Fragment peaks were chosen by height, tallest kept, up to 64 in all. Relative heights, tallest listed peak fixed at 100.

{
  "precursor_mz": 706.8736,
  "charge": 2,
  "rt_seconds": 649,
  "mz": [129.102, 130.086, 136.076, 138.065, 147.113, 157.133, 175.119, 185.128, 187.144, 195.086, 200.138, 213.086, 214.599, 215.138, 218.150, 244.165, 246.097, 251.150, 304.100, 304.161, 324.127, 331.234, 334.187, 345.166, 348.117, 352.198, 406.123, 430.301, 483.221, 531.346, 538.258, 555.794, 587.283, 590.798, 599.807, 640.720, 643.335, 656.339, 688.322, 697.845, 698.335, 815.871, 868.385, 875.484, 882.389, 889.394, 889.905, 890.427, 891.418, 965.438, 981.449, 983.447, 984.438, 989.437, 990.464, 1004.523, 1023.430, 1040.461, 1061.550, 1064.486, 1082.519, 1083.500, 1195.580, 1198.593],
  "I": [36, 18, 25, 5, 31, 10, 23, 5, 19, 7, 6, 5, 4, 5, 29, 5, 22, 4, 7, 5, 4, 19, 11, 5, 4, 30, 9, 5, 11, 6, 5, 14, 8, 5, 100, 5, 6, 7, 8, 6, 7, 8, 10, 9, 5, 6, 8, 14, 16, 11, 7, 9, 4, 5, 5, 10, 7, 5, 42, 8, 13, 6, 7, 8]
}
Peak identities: {"y11²⁺": 599.807, "y10": 1061.550, "y1-H2O": 129.102, "y1": 147.113, "b3": 352.198, "y2": 218.150, "a2": 187.144, "y3": 331.234, "y1-NH3": 130.086, "b10": 1082.519, "b9-H2O²⁺": 483.221, "b3-H2O": 334.187, "b9-H2O": 965.438, "int(LA-CO)": 157.133, "y9": 1004.523, "b9": 983.447, "y8": 875.484, "b10-H2O": 1064.486, "y11": 1198.593, "b11": 1195.580, "y12²⁺": 656.339, "int(HG)": 195.086, "y2-H2O": 200.138, "y5": 531.346, "y11-H2O²⁺": 590.798, "b8": 882.389, "b2": 215.138, "b5": 538.258, "int(LA)": 185.128, "y4": 430.301, "int(HGE)": 324.127, "int(LH)": 251.150}
Possible sequences:
#1 TLHGETNETVLAK (secure)
Molecular formula: C60H101N17O22 | Error: +1.4 ppm | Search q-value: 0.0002 | Measured neutral mass: 1411.733 Da

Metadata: Proteins were subjected to digestion with trypsin. Instrument = Q Exactive HF; fragmentation = HCD.